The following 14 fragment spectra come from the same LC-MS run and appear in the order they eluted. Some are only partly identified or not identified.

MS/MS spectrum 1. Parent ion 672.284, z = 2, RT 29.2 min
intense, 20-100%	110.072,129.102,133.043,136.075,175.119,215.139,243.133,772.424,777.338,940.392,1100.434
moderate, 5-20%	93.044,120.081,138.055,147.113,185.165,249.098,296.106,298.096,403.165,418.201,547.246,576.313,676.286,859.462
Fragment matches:
  175.119 y1 +R
  418.201 y4 +GGE
  547.246 y5 +E
  676.286 y6 +E
  777.338 y7 +T
  940.392 y8 +Y
  1100.434 y9 +C[Carbamidomethyl]
  243.133 b2 +LE
  403.165 b3 +C[Carbamidomethyl]
  215.139 a2
  133.043 C(cam) immonium
  136.075 Y immonium
Matches:
1. LEC[Carbamidomethyl]YTEEGGER with an M+1 precursor: firm
PTMs: carbamidomethylation on C3
Chemical formula: C54H83N15O23S
Share of listed intensity explained: 49%
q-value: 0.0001

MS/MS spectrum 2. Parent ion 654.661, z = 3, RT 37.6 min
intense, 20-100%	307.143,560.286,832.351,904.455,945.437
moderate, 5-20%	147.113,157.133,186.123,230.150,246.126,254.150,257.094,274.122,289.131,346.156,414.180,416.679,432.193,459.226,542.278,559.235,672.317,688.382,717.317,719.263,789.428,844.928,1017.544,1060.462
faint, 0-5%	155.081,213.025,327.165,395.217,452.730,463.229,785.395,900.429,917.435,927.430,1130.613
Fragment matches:
  147.113 y1 +K
  307.143 y2 +C[Carbamidomethyl]
  463.229 y4 +GV
  560.286 y5 +P
  688.382 y6 +K
  789.428 y7 +T
  395.217 y7²⁺
  904.455 y8 +D
  452.730 y8²⁺
  1017.544 y9 +I
  1130.613 y10 +L
  844.928 y15²⁺
  274.122 b2 +LC[Carbamidomethyl]
  717.317 b6
  832.351 b7 +D
  416.679 b7²⁺
  945.437 b8 +L
  289.131 y2-H2O
  927.430 b8-H2O
  246.126 a2
  917.435 a8
  155.081 int(PG)
  186.123 int(GK)
  230.150 int(TK)
  254.150 int(PGV)
  346.156 int(C[Carbamidomethyl]GK)
  414.180 int(PGVC[Carbamidomethyl])
Matches:
1. LC[Carbamidomethyl]GKEEDLIDTKPGVC[Carbamidomethyl]K: fair

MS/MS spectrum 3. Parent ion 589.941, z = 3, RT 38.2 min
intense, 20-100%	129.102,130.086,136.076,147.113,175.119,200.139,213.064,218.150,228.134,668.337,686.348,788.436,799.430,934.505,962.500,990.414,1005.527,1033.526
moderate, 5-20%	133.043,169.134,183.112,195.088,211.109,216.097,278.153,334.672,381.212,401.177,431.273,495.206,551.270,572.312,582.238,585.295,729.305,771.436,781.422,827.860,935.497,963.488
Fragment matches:
  147.113 y1 +K
  278.153 y2 +M
  495.206 y4 +GC[Carbamidomethyl]
  582.238 y5 +S
  729.305 y6 +F
  990.414 y8 +NF
  827.860 y14²⁺
  228.134 b2 +IN
  129.102 y1-H2O
  130.086 y1-NH3
  211.109 b2-NH3
  200.139 a2
  133.043 C(cam) immonium
Matches:
1. INAAHRN[Deamidated]NFFSGC[Carbamidomethyl]MK: fair
2. INAAHRNN[Deamidated]FFSGC[Carbamidomethyl]MK: speculative
3. INAAHR[Deamidated]NNFFSGC[Carbamidomethyl]MK: speculative
These differ only in where the modification sits.
Protein match: Uncharacterized protein (DPMN_026950, A0A9D4RET4)

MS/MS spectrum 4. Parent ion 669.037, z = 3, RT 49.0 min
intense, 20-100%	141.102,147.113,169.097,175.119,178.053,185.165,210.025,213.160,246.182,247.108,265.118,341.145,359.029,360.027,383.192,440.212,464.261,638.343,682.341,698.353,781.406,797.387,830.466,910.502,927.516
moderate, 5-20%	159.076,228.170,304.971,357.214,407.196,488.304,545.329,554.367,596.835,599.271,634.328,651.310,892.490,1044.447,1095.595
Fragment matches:
  147.113 y1 +K
  246.182 y2 +V
  488.304 y4 +IE
  830.466 y7 +GE[Carbamidomethyl]V
  927.516 y8 +P
  464.261 y8²⁺
  213.160 b2 +VI
  554.367 b5 +VKN
  910.502 b9
  228.170 y2-H2O
  357.214 y3-H2O
  892.490 b9-H2O
  185.165 a2
  141.102 int(PA-CO)
  169.097 int(PA)
  341.145 int(PGE[Carbamidomethyl])
  440.212 int(PGE[Carbamidomethyl]V)
  682.341 int(PGE[Carbamidomethyl]VIE)
Matches:
1. VIVKNPDGSPAPGE[Carbamidomethyl]VIEVK: speculative
2. VIVKNPDGSPAPGEVIE[Carbamidomethyl]VK: speculative
These differ only in where the modification sits.

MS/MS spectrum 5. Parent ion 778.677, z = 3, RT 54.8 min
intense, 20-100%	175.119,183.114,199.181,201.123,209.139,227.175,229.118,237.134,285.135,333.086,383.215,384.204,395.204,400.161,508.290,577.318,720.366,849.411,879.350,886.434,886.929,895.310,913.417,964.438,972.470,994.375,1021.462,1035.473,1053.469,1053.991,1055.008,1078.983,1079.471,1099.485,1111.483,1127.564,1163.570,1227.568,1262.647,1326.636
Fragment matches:
  175.119 y1 +R
  913.417 y7
  1227.568 y10 +KAD
  1326.636 y11 +V
  229.118 b2 +ID
  201.123 a2
  333.086 int(DGC[Carbamidomethyl])
  384.204 int(FHV)
  400.161 int(DFH)
Matches:
1. IDGC[Carbamidomethyl]YDFHVKADEM[Dioxidation]ELGFR: tentative

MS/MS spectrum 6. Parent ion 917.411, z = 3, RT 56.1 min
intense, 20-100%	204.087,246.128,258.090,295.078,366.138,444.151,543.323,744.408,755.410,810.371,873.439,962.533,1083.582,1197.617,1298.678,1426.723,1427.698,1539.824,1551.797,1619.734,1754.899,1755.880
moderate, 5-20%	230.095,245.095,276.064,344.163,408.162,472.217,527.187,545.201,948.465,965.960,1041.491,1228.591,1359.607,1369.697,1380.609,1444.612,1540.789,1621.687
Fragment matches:
  755.410 y7
  1041.491 y11
  1359.607 y14 +GTC[Carbamidomethyl]
  1619.734 y16 +PY
  810.371 y16²⁺
  965.960 y19²⁺ +PTI
  246.128 a2
  545.201 int(PC[Carbamidomethyl]GET)
Matches:
1. C[Carbamidomethyl]IPC[Carbamidomethyl]GETPTIPYGTC[Carbamidomethyl]GGGDHTLGATR with an M+2 precursor: tentative

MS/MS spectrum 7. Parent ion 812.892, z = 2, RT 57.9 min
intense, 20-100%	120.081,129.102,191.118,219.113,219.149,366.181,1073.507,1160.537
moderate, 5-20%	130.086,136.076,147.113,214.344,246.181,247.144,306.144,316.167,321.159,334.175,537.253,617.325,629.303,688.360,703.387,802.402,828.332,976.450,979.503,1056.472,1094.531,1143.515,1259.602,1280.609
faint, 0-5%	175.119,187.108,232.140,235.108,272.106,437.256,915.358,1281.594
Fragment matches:
  147.113 y1 +K
  246.181 y2 +V
  617.325 y5 +NQE
  688.360 y6 +A
  802.402 y7 +N
  976.450 y8 +C[Propionamide]
  1073.507 y9 +P
  537.253 y9²⁺
  1160.537 y10 +S
  1259.602 y11 +V
  219.113 b2 +FA
  366.181 b3 +F
  129.102 y1-H2O
  130.086 y1-NH3
  1056.472 y9-NH3
  1143.515 y10-NH3
  191.118 a2
  187.108 int(VS)
  219.149 int(FV-CO)
  247.144 int(FV)
  272.106 int(PC[Propionamide])
  316.167 int(FVS-H2O)
  334.175 int(FVS)
  120.081 F immonium
Matches:
1. FAFVSPC[Propionamide]NANQEVK: good
PTMs: propionamide on C7
Chemical formula: C72H109N19O22S
Share of listed intensity explained: 82%
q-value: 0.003
Protein match: Uncharacterized protein (DPMN_089093, A0A9D4KVR5)

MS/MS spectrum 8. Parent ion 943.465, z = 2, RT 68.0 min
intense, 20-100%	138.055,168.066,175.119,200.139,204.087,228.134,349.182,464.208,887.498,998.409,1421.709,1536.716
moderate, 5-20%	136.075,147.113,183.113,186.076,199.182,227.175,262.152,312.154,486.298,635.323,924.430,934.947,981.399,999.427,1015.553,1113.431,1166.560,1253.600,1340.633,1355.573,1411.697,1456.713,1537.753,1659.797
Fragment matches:
  175.119 y1 +R
  262.152 y2 +S
  349.182 y3 +S
  464.208 y4 +D
  998.409 y9
  1113.431 y10 +D
  1355.573 y12 +LE
  227.175 b2 +LI
  887.498 b7
  1015.553 b8 +Q
  1421.709 b12
  1536.716 b13 +D
  981.399 y9-NH3
  199.182 a2
Matches:
1. LIFRLEDQFSGDDSSR with an M+1 precursor: firm
PTMs: none
Chemical formula: C81H125N23O29
Share of listed intensity explained: 47%
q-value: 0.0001
Protein match: NTR domain-containing protein (DPMN_153652, A0A9D4FQB4)

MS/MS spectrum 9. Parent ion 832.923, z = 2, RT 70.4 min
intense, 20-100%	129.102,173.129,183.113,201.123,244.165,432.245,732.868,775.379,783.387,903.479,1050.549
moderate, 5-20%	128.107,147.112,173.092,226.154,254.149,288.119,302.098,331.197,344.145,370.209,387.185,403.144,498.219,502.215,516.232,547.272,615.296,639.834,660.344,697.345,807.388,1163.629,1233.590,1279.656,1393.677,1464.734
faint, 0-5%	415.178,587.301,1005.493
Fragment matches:
  147.112 y1 +K
  244.165 y2 +P
  331.197 y3 +S
  432.245 y4 +T
  547.272 y5 +D
  660.344 y6 +I
  775.379 y7 +D
  903.479 y8 +K
  1050.549 y9 +F
  1163.629 y10 +L
  639.834 y11²⁺ +D
  1393.677 y12 +D
  697.345 y12²⁺
  1464.734 y13 +A
  732.868 y13²⁺
  783.387 y14²⁺ +T
  201.123 b2 +VT
  387.185 b4 +AD
  502.215 b5 +D
  615.296 b6 +L
  1005.493 b9 +FKD
  1233.590 b11 +ID
  129.102 y1-H2O
  226.154 y2-H2O
  183.113 b2-H2O
  254.149 b3-H2O
  173.129 a2
  587.301 a6
  173.092 int(TA)
  288.119 int(TAD)
  302.098 int(ADD)
  344.145 int(DDL)
  403.144 int(TADD)
Matches:
1. VTADDLFKDIDTSPK: fair

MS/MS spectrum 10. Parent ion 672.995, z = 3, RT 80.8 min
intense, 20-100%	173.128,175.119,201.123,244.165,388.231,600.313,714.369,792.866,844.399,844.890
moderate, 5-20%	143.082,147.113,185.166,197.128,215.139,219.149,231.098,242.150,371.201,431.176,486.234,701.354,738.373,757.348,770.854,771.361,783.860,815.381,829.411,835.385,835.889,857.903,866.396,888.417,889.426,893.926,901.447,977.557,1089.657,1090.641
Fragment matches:
  175.119 y1 +R
  388.231 y3 +NV
  600.313 y5 +PD
  701.354 y6 +T
  829.411 y7 +Q
  888.417 y15²⁺
  143.082 b2 +AA
  242.150 b3 +V
  486.234 y4-NH3
  770.854 y13-NH3²⁺
  371.201 b4-H2O
  771.361 y13-NH3²⁺ iso1
Matches:
1. AAVFAFSEITIQTPDNVR + a calcium ion in place of two protons (+37.947 Da) (site open): tentative

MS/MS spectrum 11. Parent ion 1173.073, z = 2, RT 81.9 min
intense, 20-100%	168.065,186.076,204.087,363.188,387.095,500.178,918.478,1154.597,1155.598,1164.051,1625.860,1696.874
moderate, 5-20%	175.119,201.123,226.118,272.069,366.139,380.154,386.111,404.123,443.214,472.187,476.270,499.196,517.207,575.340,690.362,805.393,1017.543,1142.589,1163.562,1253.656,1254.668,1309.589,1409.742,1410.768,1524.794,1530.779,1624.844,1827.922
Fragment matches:
  363.188 y3 +SEK
  476.270 y4 +I
  575.340 y5 +V
  690.362 y6 +D
  805.393 y7 +D
  918.478 y8 +I
  1017.543 y9 +V
  1154.597 y10 +H
  1253.656 y11 +V
  1409.742 y13 +GV
  1524.794 y14 +N[Deamidated]
  1696.874 y16 +AT
  1827.922 y17 +M
  404.123 b3 +QC[Carbamidomethyl]D
  517.207 b4 +L
  272.069 b2-NH3
  386.111 b3-H2O
  387.095 b3-NH3
  499.196 b4-H2O
  500.178 b4-NH3
  1163.562 precursor-H2O²⁺
  1164.051 precursor-NH3²⁺
  201.123 int(IS)
  443.214 int(VIDD)
  1155.598 y10 iso1
  1254.668 y11 iso1
Matches:
1. QC[Carbamidomethyl]DLMATN[Deamidated]GVVHVIDDVISEK with an M+1 precursor: fair
2. QC[Carbamidomethyl]DLMATNGVVHVIDDVISEK with an M+2 precursor: speculative
Deamidation and a 13C precursor both add about 1 Da.

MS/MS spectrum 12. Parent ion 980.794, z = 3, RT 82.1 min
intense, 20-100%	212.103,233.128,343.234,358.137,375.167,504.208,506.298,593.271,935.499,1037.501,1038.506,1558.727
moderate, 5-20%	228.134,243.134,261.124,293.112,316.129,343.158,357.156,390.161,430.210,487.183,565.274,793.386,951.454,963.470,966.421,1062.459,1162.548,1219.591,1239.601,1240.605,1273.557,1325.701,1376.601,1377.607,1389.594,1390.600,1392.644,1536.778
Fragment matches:
  343.234 y3 +PVK
  506.298 y4 +Y
  935.499 y9
  1536.778 y14
  1162.548 y20²⁺
  212.103 b2 +NP
  375.167 b3 +Y
  504.208 b4 +E
  1062.459 b8
  1273.557 b10 +PN
  357.156 b3-H2O
  358.137 b3-NH3
  487.183 b4-NH3
  233.128 int(PY-CO)
  243.134 int(EI)
  261.124 int(PY)
  293.112 int(YE)
  430.210 int(PGFGA)
  593.271 int(PGFGAY)
Matches:
1. NPYEIEFFPNMPDNFKPGFGAYPVK, carrying a sodium ion in place of a proton (+21.982 Da) at an undetermined site: tentative

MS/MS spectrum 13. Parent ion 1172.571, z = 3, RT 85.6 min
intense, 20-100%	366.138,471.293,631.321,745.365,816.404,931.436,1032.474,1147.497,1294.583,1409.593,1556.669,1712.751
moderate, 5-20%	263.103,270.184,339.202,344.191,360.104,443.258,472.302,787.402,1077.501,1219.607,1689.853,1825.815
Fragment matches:
  471.293 y4
  631.321 y5 +C[Carbamidomethyl]
  745.365 y6 +N
  816.404 y7 +A
  931.436 y8 +D
  1032.474 y9 +T
  1147.497 y10 +D
  1294.583 y11 +F
  1409.593 y12 +D
  1556.669 y13 +F
  1712.751 y15 +GV
  1825.815 y16 +L
  443.258 b5
  1689.853 b17
  263.103 int(FD)
  339.202 int(PLQ)
  344.191 int(TGGK)
Matches:
1. VTGGKPLQFGNTFGDAVLGVFDFDTDANC[Carbamidomethyl]PQVK with an M+1 precursor: good
PTMs: carbamidomethylation on C29
Chemical formula: C157H236N40O50S
Share of listed intensity explained: 85%
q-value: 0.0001
Protein match: Tyrosinase copper-binding domain-containing protein (DPMN_175475, A0A9D4E7C8)

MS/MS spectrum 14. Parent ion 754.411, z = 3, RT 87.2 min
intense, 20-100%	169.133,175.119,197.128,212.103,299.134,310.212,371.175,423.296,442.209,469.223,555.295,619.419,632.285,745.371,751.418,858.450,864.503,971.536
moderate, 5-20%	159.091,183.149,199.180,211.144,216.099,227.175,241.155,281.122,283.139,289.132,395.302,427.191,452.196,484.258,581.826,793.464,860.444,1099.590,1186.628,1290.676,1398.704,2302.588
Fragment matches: no ion series assigned
Matches: no peptide assigned

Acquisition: This sample is of Dreissena polymorpha origin. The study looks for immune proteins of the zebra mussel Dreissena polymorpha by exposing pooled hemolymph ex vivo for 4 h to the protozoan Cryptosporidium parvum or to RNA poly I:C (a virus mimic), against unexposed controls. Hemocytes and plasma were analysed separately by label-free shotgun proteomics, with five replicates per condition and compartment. Proteins were digested with trypsin. Analysis was carried out on Q Exactive HF.